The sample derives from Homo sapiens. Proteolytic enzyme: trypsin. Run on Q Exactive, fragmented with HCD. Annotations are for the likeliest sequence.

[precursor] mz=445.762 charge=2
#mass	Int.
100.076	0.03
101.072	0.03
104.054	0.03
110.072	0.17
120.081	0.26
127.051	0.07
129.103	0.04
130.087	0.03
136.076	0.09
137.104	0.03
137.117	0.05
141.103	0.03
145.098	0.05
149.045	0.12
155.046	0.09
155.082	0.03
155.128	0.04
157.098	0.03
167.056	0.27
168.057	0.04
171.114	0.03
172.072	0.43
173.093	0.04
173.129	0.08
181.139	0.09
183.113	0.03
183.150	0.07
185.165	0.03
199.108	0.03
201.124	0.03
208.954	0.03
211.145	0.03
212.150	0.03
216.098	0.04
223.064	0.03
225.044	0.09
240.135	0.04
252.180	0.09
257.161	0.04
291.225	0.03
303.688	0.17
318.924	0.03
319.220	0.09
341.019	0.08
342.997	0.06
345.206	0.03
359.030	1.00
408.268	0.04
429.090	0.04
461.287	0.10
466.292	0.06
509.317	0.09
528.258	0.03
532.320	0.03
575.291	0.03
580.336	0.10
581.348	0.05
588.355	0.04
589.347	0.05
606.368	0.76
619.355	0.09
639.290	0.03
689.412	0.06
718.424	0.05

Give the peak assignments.
b2-NH3 = 155.046 | b2 = 172.072 | y1 = 181.139 | a3 = 257.161 | y5++ = 303.688 | y3 = 408.268 | y4 = 509.317 | y5-H2O = 588.355 | y5-NH3 = 589.347 | y5 = 606.368

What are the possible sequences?
#1 GNIPTLNR[+6.0201] (confidence 99%)

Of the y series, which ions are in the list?
y1, y3, y4 and y5.